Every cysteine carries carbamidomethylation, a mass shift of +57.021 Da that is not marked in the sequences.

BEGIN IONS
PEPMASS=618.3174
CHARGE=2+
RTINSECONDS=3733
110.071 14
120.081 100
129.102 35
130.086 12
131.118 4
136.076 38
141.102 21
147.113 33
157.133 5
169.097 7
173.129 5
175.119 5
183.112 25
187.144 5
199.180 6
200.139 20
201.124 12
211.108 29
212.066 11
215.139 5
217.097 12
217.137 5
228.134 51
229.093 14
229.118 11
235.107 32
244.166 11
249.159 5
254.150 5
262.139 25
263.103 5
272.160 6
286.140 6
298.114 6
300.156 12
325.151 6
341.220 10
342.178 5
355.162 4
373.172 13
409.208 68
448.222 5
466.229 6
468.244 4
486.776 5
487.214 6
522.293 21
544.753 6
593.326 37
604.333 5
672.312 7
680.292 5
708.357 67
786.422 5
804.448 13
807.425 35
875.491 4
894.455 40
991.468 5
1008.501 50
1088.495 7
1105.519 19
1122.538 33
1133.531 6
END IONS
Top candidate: INNSVDAIFDK
P(correct): 99%
PTMs: none; Chemical formula: C54H86N14O19; Explained intensity: 71%; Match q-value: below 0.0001; Species: Solanum lycopersicum
Matched peaks:
120.081: Imm-F
129.102: y(1)-H2O
130.086: y(1)-NH3
147.113: y(1)
200.139: a(2)
211.108: b(2)-NH3
228.134: b(2)
229.093: int NN
235.107: int FD-CO
262.139: y(2)
263.103: int FD
286.140: int VDA
300.156: int DAI
325.151: b(3)-NH3
342.178: b(3)
373.172: int SVDA
409.208: y(3)
522.293: y(4)
593.326: y(5)
708.357: y(6)
807.425: y(7)
894.455: y(8)
991.468: y(9)-NH3
1008.501: y(9)
1105.519: y(10)-NH3
1122.538: y(10)

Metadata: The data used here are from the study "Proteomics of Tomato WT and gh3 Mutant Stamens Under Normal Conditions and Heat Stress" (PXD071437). The sample under study is from Solanum lycopersicum. For digestion, trypsin was used. Instrument of acquisition: Q Exactive.